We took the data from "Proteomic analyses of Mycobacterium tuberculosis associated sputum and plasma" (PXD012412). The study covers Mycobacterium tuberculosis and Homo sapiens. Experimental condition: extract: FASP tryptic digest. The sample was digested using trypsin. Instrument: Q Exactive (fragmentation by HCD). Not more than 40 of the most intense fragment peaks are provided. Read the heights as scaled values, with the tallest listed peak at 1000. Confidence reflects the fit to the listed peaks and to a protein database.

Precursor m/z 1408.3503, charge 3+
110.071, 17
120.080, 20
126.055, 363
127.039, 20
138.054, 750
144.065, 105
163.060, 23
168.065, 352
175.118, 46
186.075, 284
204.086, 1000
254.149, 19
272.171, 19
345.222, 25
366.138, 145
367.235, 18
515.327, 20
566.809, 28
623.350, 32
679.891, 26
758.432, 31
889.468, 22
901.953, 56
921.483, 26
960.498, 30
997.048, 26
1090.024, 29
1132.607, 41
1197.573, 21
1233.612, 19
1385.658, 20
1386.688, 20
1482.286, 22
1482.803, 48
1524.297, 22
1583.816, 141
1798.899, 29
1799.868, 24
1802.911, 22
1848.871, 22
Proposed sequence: unassigned
Measured neutral mass: 4222.029 Da